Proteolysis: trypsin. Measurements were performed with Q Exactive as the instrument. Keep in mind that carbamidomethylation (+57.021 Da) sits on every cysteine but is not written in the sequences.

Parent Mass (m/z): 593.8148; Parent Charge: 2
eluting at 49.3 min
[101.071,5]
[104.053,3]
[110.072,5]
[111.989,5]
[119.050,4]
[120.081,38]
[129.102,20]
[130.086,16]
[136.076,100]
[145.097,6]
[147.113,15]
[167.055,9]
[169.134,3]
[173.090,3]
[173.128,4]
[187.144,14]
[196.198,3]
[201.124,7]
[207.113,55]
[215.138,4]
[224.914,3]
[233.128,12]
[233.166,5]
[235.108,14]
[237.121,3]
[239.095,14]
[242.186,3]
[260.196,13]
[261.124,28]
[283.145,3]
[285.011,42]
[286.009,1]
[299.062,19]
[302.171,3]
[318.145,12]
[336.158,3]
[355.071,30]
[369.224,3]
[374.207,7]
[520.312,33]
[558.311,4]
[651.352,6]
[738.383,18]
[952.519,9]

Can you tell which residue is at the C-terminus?
The residue is lysine (K).

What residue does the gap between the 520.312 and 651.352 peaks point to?
Subtraction gives 131.040, which matches the residue mass of methionine (M) (131.040).

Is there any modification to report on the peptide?
No modifications to list.

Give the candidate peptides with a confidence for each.
1) AYTLSMPYIK | very strong

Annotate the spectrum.
imm. Y at 136.076, a2 at 207.113, y4 at 520.312, internal-PY at 261.124, y1-H2O at 129.102, y6 at 738.383, y1-NH3 at 130.086, y1 at 147.113, b2 at 235.108, internal-TL-CO at 187.144, y2 at 260.196, b3-H2O at 318.145, internal-PY-CO at 233.128, y8 at 952.519, internal-PYI at 374.207, internal-LS at 201.124, y5 at 651.352, internal-TL at 215.138, internal-LS-CO at 173.128, imm. M at 104.053, b3 at 336.158, y2-H2O at 242.186, internal-TLS at 302.171

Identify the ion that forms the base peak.
Assignment for m/z 136.076: imm. Y, i.e. the immonium ion of tyrosine.